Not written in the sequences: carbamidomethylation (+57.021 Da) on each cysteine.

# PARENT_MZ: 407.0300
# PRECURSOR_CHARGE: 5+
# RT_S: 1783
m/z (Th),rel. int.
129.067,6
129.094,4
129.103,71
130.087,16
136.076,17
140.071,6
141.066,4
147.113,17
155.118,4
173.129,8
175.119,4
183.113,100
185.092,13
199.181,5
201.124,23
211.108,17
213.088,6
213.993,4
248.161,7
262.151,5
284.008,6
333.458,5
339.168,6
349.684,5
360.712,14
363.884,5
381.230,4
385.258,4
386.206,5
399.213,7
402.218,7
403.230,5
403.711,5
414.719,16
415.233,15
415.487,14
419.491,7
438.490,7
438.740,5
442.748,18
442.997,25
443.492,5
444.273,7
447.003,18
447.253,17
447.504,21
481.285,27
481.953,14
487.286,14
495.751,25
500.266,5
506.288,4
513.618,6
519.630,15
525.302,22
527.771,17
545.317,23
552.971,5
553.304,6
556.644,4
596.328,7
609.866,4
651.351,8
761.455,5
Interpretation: EVQTNELKAEKASQKVTK, probable, 90%
Modifications: none
Monoisotopic mass: 2030.1008 Da
Precursor error: +6.3 ppm
Share of listed intensity explained: 31%
Organism: Homo sapiens
Precursor neutral mass: 2030.114 Da
Stretches of unproven order: E1-T4, L7-K8, A9-K11, A12-V16
Ion assignments: y(1) at 147.113; y(2) at 248.161; y(7) at 761.455; y(7)^2 at 381.230; y(10)^2 at 545.317; y(10)^3 at 363.884; y(12)^3 at 444.273; y(13)^3 at 487.286; y(14)^3 at 525.302; y(1)-H2O at 129.103; y(1)-NH3 at 130.087; b(2)-H2O at 211.108; b(3)-H2O at 339.168; a(2) at 201.124; internal KASQ at 415.233

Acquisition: The sample was prepared from Homo sapiens. The protein sample was treated with trypsin for digestion. Dissociation method: HCD.